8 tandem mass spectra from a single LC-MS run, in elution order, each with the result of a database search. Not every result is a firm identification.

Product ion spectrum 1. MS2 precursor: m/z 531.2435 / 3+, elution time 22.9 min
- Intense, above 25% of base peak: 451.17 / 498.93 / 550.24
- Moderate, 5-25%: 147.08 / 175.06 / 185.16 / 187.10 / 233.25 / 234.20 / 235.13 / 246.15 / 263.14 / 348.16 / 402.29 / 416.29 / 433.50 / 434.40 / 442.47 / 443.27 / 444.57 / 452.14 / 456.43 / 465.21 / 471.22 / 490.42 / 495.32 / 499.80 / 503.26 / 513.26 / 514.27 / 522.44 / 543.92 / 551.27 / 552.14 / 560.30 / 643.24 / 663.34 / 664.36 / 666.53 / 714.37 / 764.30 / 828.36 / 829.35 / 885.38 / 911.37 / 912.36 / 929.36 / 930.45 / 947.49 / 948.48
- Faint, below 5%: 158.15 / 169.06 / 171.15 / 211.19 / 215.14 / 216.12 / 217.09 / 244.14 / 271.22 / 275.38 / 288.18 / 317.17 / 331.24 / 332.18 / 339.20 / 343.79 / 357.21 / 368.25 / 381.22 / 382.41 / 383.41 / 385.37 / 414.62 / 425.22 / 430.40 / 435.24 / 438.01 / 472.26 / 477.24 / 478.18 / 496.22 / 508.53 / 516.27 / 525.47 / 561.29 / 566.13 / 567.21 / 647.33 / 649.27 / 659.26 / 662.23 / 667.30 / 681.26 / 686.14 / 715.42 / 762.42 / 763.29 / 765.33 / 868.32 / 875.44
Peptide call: FN[+0.9840]AHGDANTIVCNSK [0.85]; alternatively another sequence or form [0.15]
Fragment matches:
- 147.08: y1
- 234.20: y2
- 348.16: y3
- 451.17: y4
- 550.24: y5
- 663.34: y6
- 764.30: y7
- 263.14: b2
- 471.22: b4
- 643.24: b6
- 828.36: b8
- 929.36: b9
- 465.21: b9++
- 911.37: b9-H2O
- 714.37: b7 or b14-H2O++
- 452.14: y4 iso1
- 551.27: y5 iso1
- 664.36: y6 iso1
- 765.33: y7 iso1
- 829.35: b8 iso1
- 912.36: b9-H2O iso1
- 930.45: b9 iso1

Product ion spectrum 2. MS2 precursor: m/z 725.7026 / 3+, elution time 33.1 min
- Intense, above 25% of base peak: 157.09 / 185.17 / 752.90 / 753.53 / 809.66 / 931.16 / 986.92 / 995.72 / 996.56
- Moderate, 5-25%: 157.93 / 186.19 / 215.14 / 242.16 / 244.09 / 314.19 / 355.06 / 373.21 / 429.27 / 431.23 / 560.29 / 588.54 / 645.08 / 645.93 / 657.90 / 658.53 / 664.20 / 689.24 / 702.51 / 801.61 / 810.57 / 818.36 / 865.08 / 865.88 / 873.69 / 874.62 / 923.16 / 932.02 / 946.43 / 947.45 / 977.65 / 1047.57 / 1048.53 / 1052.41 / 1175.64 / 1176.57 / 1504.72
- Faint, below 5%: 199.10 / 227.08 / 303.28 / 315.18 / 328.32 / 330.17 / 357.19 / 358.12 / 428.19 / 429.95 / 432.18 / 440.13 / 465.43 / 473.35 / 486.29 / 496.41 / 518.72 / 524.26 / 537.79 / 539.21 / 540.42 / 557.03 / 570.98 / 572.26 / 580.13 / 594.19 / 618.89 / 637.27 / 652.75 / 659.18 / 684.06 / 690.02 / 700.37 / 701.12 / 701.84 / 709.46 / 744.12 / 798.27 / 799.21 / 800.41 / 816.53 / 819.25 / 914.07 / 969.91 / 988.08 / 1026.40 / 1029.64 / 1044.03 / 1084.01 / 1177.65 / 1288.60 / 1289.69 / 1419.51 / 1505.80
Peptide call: ALEDQLSEIKTKEEEQQR picked at isotope +1 [0.99]
Calculated mass: 2173.0863 Da
Fragment matches:
- 303.28: y2
- 431.23: y3
- 560.29: y4
- 689.24: y5
- 818.36: y6
- 946.43: y7
- 1047.57: y8
- 524.26: y8++
- 1175.64: y9
- 588.54: y9++
- 645.08: y10++
- 709.46: y11++
- 1504.72: y12
- 752.90: y12++
- 809.66: y13++
- 873.69: y14++
- 931.16: y15++
- 995.72: y16++
- 664.20: y16+++
- 185.17: b2
- 314.19: b3
- 429.27: b4
- 157.09: y1-H2O or a2
- 819.25: y6 iso1
- 1048.53: y8 iso1
- 1176.57: y9 iso1
- 1505.80: y12 iso1

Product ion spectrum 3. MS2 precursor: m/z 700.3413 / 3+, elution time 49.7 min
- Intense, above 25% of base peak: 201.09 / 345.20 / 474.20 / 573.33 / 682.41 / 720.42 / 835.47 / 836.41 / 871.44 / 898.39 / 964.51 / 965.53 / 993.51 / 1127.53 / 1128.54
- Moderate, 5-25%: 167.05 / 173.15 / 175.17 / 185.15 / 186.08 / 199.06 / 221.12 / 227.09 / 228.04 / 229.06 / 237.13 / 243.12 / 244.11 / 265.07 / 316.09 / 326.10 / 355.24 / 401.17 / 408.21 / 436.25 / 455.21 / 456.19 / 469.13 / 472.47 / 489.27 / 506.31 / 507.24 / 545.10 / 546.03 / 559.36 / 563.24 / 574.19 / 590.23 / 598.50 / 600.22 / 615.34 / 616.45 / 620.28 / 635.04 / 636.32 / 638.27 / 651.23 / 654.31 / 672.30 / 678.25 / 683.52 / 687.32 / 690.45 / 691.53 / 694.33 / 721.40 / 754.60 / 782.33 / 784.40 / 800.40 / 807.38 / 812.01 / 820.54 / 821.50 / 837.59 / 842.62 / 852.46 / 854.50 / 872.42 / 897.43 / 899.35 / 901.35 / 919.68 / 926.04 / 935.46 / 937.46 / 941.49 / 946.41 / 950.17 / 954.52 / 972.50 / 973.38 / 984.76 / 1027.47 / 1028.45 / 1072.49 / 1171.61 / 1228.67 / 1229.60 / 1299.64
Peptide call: ISNNKDQATYEDFVEGLR [0.99]
Calculated mass: 2097.9967 Da | Mass error: +2.6 ppm | Specificity: one end was not made by the enzyme
Fragment matches:
- 175.17: y1
- 345.20: y3
- 474.20: y4
- 573.33: y5
- 720.42: y6
- 835.47: y7
- 964.51: y8
- 1127.53: y9
- 1228.67: y10
- 1299.64: y11
- 950.17: y16++
- 993.51: y17++
- 201.09: b2
- 672.30: b6
- 800.40: b7
- 871.44: b8
- 436.25: b8++
- 972.50: b9
- 690.45: b12++
- 654.31: b6-H2O
- 173.15: a2 or y3++
- 574.19: y5 iso1
- 721.40: y6 iso1
- 836.41: y7 iso1
- 872.42: b8 iso1
- 965.53: y8 iso1
- 973.38: b9 iso1
- 1128.54: y9 iso1
- 1229.60: y10 iso1

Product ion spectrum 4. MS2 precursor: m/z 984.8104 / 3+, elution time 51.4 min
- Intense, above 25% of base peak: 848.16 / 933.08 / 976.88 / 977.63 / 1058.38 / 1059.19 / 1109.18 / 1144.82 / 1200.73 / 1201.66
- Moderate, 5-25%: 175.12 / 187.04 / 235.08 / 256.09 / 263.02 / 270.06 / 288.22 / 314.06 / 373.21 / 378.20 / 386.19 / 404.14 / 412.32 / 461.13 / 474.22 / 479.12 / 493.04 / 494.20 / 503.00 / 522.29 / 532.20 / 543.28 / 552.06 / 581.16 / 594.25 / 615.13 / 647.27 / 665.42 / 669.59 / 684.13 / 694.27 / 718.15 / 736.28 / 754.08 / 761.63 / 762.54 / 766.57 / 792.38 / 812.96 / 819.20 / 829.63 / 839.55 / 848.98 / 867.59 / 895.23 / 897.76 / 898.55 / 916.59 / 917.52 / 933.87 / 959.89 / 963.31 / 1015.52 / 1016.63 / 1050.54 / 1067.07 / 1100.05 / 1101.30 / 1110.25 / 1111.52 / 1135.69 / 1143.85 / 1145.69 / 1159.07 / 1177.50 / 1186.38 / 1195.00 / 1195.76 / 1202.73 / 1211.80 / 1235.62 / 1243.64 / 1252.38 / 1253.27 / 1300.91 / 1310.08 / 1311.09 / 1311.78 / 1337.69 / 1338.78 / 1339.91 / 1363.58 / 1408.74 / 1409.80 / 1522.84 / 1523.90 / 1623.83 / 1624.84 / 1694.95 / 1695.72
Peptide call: ADFDDTATYSAVATN(+0.98)AHGQVSTNAAVVVR [0.65]; alternatively ADFDDTATYSAVATNAHGQVSTNAAVVVR picked at isotope +1 [0.10]; alternatively another sequence or form [0.25]
Either deamidation, or the instrument picked a heavier isotope.
Fragment matches (first sequence):
- 175.12: y1
- 373.21: y3
- 543.28: y5
- 829.63: y8
- 916.59: y9
- 1015.52: y10
- 1143.85: y11
- 1200.73: y12
- 1337.69: y13
- 669.59: y13++
- 1408.74: y14
- 1523.90: y15
- 762.54: y15++
- 812.96: y16++
- 1695.72: y17
- 976.88: y20++
- 1058.38: y21++
- 1109.18: y22++
- 1144.82: y23++
- 1195.00: y24++
- 1310.08: y26++
- 187.04: b2
- 665.42: b6
- 736.28: b7
- 839.55: y17-H2O++
- 1186.38: y24-H2O++
- 647.27: b6-H2O
- 917.52: y9 iso1
- 1201.66: y12 iso1
- 1338.78: y13 iso1
- 1409.80: y14 iso1

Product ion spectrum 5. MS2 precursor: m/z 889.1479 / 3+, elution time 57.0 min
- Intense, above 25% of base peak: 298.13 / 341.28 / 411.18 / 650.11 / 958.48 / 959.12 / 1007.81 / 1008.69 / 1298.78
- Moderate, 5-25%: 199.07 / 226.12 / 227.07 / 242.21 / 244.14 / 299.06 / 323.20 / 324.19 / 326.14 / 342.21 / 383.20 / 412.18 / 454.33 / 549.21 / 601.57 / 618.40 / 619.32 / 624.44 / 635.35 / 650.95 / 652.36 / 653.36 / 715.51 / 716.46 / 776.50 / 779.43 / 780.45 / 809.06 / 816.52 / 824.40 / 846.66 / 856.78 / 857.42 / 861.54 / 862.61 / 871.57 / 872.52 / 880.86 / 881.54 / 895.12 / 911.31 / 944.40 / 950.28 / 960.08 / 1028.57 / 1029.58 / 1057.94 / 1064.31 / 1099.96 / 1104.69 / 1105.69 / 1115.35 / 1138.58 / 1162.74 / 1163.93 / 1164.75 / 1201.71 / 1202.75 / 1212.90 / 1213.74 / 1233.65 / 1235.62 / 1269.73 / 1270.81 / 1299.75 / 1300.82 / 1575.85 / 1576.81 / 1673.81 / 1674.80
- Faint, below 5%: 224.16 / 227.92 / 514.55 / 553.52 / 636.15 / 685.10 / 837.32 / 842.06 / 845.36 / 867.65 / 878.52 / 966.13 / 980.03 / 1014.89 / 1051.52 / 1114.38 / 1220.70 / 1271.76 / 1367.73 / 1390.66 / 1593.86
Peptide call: KLPEAIPPKPES(+79.97)PPPEVPEVLPPK [0.90]
Calculated mass: 2664.4180 Da | Mass error: +1.5 ppm
Fragment matches:
- 244.14: y2
- 341.28: y3
- 454.33: y4
- 779.43: y7
- 878.52: y8
- 1104.69: y10
- 1201.71: y11
- 1298.78: y12
- 650.11: y12++
- 959.12: y17++
- 1007.81: y18++
- 1064.31: y19++
- 1099.96: y20++
- 1212.90: y22++
- 809.06: y22+++
- 242.21: b2
- 652.36: b6
- 1367.73: b12
- 944.40: b17++
- 323.20: y3-H2O
- 1593.86: y15-H3PO4
- 1115.35: y21-H3PO4++
- 224.16: b2-H2O
- 845.36: b16-H3PO4++
- 895.12: b17-H3PO4++
- 1057.94: b20-H3PO4++
- 1114.38: b21-H3PO4++
- 1162.74: b22-H3PO4++
- 624.44: a6
- 635.35: b12-H3PO4++ or b6-NH3
- 1163.93: y22-H3PO4++ or y21++
- 856.78: parent-H3PO4+++
- 653.36: b6 iso1
- 780.45: y7 iso1
- 1105.69: y10 iso1
- 1202.75: y11 iso1
- 1299.75: y12 iso1

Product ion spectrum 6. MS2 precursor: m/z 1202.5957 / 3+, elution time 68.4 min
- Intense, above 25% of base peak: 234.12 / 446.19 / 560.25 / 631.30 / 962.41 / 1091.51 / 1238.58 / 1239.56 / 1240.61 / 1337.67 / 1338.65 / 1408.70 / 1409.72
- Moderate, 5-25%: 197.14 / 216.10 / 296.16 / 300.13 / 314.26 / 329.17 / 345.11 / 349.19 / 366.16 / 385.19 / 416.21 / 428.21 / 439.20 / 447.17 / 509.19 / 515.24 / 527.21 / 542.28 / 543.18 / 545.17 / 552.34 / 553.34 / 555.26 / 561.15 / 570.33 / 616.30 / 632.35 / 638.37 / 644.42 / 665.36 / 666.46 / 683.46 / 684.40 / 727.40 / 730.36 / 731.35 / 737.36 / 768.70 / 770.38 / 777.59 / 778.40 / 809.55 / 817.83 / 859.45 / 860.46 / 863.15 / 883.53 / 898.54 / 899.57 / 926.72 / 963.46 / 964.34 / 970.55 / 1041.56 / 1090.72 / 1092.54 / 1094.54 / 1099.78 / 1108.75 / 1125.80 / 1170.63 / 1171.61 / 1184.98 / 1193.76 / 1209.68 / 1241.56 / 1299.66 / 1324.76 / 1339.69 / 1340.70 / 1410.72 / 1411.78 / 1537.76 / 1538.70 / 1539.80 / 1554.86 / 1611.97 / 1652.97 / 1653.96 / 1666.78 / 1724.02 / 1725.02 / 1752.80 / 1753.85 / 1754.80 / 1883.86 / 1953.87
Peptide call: LTVAGGAISKPLTDQTVAESQEAVFECEVANPDSK picked at isotope +1 [0.75]; alternatively LTVAGGAISKPLTDQTVAESQ[+0.9840]EAVFECEVANPDSK [0.10]; alternatively LTVAGGAISKPLTDQ[+0.9840]TVAESQEAVFECEVANPDSK [0.05]
Fragment matches (first sequence):
- 234.12: y2
- 349.19: y3
- 446.19: y4
- 560.25: y5
- 631.30: y6
- 730.36: y7
- 859.45: y8
- 962.41: y9
- 1091.51: y10
- 1238.58: y11
- 1337.67: y12
- 1408.70: y13
- 1537.76: y14
- 1752.80: y16
- 314.26: b3
- 385.19: b4
- 570.33: b7
- 683.46: b8
- 770.38: b9
- 898.54: b10
- 1108.75: b12
- 1209.68: b13
- 1324.76: b14
- 727.40: b15++
- 777.59: b16++
- 1652.97: b17
- 1724.02: b18
- 970.55: b20++
- 216.10: y2-H2O
- 428.21: y4-H2O
- 542.28: y5-H2O
- 197.14: b2-H2O
- 296.16: b3-H2O
- 552.34: b7-H2O
- 665.36: b8-H2O
- 1125.80: b23-H2O++
- 447.17: y4 iso1
- 561.15: y5 iso1
- 632.35: y6 iso1
- 666.46: b8-H2O iso1
- 731.35: y7 iso1
- 963.46: y9 iso1
- 1092.54: y10 iso1
- 1239.56: y11 iso1
- 1538.70: y14 iso1
- 1753.85: y16 iso1

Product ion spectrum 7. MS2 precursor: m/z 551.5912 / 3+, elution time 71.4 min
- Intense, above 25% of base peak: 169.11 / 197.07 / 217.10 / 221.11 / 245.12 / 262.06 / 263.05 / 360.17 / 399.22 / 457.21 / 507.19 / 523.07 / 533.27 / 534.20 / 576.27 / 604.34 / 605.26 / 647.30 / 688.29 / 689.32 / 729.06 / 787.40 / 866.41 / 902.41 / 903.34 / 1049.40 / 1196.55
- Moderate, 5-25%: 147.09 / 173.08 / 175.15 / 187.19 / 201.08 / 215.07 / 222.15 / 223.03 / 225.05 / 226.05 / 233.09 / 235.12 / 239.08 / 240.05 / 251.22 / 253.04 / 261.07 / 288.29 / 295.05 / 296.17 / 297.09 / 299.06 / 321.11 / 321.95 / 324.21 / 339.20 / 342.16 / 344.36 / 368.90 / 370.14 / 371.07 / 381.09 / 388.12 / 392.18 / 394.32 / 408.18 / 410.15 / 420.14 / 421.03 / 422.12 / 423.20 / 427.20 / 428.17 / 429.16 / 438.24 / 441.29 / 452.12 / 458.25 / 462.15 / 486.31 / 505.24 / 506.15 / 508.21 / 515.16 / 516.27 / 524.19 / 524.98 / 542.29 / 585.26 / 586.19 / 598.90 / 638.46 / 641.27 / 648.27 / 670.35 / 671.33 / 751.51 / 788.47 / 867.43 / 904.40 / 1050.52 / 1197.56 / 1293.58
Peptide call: PVYPFFDVCWHDK [0.90]
Fragment matches:
- 147.09: y1
- 262.06: y2
- 399.22: y3
- 585.26: y4
- 688.29: y5
- 787.40: y6
- 394.32: y6++
- 902.41: y7
- 1049.40: y8
- 1196.55: y9
- 598.90: y9++
- 1293.58: y10
- 647.30: y10++
- 729.06: y11++
- 197.07: b2
- 360.17: b3
- 457.21: b4
- 604.34: b5
- 866.41: b7
- 245.12: y2-NH3
- 342.16: b3-H2O
- 169.11: a2
- 458.25: b4 iso1
- 605.26: b5 iso1
- 689.32: y5 iso1
- 788.47: y6 iso1
- 867.43: b7 iso1
- 903.34: y7 iso1
- 1197.56: y9 iso1

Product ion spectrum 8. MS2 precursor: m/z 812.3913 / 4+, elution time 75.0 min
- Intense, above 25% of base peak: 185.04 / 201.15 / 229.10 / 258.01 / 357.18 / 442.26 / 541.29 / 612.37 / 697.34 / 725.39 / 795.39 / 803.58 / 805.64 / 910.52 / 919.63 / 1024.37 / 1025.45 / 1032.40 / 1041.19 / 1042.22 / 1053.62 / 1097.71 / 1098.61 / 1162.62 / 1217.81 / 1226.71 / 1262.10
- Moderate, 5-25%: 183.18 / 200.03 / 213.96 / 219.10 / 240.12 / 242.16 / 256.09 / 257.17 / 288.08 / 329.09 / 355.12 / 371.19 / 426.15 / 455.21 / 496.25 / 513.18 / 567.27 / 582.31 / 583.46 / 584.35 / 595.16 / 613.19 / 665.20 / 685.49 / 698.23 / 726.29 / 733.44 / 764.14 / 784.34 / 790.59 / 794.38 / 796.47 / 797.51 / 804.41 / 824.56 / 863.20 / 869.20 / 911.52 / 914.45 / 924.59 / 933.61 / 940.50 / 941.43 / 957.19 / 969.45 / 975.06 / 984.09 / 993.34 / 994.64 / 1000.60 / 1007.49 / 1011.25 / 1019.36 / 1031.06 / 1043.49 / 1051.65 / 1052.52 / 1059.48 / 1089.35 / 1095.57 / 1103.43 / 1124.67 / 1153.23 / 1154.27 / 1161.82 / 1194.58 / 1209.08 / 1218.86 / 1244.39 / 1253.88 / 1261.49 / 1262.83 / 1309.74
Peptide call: VEQIAAIAQELNELDYHDAVNVNDRC[+47.9847]QK [0.40]; alternatively another sequence or form [0.60]
Fragment matches:
- 426.15: y3
- 582.31: y4
- 697.34: y5
- 1024.37: y8
- 1194.58: y10
- 805.64: y13++
- 919.63: y15++
- 984.09: y16++
- 1041.19: y17++
- 1097.71: y18++
- 1261.49: y21++
- 229.10: b2
- 357.18: b3
- 541.29: b5
- 612.37: b6
- 725.39: b7
- 924.59: b9
- 1053.62: b10
- 969.45: b17++
- 201.15: a2
- 442.26: a4
- 910.52: y7 or y15-H2O++
- 613.19: b6 iso1
- 698.23: y5 iso1
- 726.29: b7 iso1
- 1025.45: y8 iso1

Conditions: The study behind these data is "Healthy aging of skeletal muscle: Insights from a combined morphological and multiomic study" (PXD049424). Sample organism: Homo sapiens. Cryosections lysed in SDS buffer with sonication, reduced (TCEP), alkylated (IAA), S-Trap trypsin digestion; nano-LC C18 120 min gradient, DIA acquisition on Orbitrap with iRT standards; MaxQuant library-based LFQ. Conditions of this sample: material: skeletal muscle biopsy; clinical group: healthy (no neuromuscular disorder); extract: whole tissue protein lysate, tryptic digest. Protease for the digest: trypsin. The instrument in this experiment was Orbitrap Fusion Lumos; ions were fragmented by HCD. Fragment tolerance: 0.5 m/z.